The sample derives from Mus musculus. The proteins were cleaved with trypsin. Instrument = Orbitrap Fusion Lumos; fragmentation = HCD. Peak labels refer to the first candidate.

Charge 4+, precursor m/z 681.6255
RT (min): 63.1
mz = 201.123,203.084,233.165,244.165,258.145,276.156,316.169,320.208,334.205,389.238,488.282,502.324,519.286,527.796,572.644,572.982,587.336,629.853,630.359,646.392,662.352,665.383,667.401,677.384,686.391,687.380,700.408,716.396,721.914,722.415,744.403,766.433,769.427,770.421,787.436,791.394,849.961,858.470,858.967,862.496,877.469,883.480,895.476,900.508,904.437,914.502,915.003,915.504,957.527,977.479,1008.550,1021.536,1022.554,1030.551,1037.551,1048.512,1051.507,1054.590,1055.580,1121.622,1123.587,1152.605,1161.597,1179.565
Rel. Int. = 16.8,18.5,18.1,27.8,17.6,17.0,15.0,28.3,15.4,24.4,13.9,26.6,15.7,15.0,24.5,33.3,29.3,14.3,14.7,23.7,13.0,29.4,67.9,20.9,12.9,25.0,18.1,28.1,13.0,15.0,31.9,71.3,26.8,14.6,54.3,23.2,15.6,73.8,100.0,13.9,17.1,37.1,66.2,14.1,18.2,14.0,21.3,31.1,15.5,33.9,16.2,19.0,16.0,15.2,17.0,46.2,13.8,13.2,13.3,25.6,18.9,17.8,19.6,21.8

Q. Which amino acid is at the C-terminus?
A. Lysine, K.

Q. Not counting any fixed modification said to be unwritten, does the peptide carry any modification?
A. None to report.

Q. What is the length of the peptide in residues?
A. 24 residues long.

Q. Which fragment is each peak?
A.
* 276.156 = y2+ +EK
* 389.238 = y3+ +L
* 502.324 = y4+ +L
* 665.383 = y5+ +Y
* 766.433 = y6+ +T
* 895.476 = y7+ +E
* 1008.550 = y8+ +I
* 1123.587 = y9+ +D
* 667.401 = b5+
* 334.205 = b5++
* 629.853 = b11++
* 686.391 = b12++ +L
* 721.914 = b13++ +A
* 858.470 = b16++ +SAD
* 572.644 = b16+++
* 915.003 = b17++ +I
* 258.145 = y2-H2O+
* 877.469 = y7-H2O+
* 1055.580 = b9-H2O+
* 677.384 = b12-H2O++
* 1021.536 = b19-NH3++
* 233.165 = a2+
* 572.982 = b16+++ iso1
* 630.359 = b11++ iso1
* 722.415 = b13++ iso1
* 858.967 = b16++ iso1
* 915.504 = b17++ iso1

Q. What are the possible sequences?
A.
  FIRIHFGTTGKLASADIETYLLEK, probability 0.99
Probably mixed in: AMIAWEWTVEK (2+, m/z 682.34): b2+ 203.084, b3+ 316.169, y5+ 662.352, y6+ 791.394, y8+ 1048.512, y9+ 1161.597